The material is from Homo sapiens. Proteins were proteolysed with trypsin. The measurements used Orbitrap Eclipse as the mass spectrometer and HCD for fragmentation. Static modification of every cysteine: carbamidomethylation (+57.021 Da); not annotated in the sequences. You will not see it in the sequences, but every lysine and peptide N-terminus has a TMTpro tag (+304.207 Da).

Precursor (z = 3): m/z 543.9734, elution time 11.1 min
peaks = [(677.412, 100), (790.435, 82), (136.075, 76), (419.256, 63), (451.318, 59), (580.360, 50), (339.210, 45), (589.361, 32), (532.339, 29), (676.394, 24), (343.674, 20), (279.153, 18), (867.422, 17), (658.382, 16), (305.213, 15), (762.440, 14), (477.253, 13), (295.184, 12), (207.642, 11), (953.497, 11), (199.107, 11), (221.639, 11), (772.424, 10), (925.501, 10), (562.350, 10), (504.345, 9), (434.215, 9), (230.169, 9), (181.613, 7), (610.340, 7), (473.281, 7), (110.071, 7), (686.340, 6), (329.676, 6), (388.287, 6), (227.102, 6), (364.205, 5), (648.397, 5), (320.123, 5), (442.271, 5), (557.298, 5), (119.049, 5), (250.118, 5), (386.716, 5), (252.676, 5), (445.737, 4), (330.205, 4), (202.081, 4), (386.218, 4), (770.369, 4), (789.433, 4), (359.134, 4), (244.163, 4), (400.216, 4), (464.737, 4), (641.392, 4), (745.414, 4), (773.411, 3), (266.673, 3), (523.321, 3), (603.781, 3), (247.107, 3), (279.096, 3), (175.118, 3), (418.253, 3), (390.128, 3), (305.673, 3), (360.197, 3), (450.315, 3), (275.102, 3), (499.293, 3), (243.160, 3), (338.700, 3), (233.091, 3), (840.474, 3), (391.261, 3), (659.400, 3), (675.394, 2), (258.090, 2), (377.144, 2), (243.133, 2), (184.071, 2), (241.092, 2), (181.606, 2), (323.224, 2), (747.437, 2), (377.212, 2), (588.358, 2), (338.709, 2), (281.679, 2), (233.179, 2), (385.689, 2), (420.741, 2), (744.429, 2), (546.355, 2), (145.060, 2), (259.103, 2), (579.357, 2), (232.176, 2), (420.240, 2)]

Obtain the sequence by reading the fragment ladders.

For the precursor at m/z 543.9734 in charge state 3+, the neutral mass is 1628.898 Da.

In the y series, reading runs from the C-terminus and begins at water plus a proton (19.018):
y1 451.318: +432.300 = K(+304.21)
y2 580.360: +129.042 = E
y3 677.412: +97.052 = P
y4 840.474: +163.062 = Y
What remains between the final y ion and the whole peptide (MH+)? 789.43 = a stretch of undetermined residues

b ladder from the N-terminus, baseline proton = 1.007:
b1 419.256: +418.249 = N with the terminal +304.21
b2 532.339: +113.083 = L/I
b3 589.361: +57.022 = G
b4 676.394: +87.033 = S
b5 790.435: +114.041 = N
b6 953.497: +163.062 = Y
Step from the final b ion to the whole peptide (MH+ - H2O): 658.40 = a stretch of undetermined residues

Match = NIGSNYPEK, mass (calc.) = 1628.902 Da. The ladders do not distinguish L from I.

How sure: 99%
Fragment assignments:
451.318  y1 +K
580.360  y2 +E
677.412  y3 +P
339.210  y3^2
840.474  y4 +Y
420.741  y4^2
419.256  b1 +N
532.339  b2 +I
589.361  b3 +G
676.394  b4 +S
790.435  b5 +N
953.497  b6 +Y
562.350  y2-H2O
281.679  y2-H2O^2
659.400  y3-H2O
330.205  y3-H2O^2
658.382  b4-H2O
772.424  b5-H2O
773.411  b5-NH3
391.261  a1
504.345  a2
648.397  a4
762.440  a5
925.501  a6
145.060  GS internal
184.071  SN-H2O internal
199.107  PE-CO internal
202.081  SN internal
227.102  PE internal
241.092  GSN-H2O internal
259.103  GSN internal
136.075  imm Y
305.213  intact tag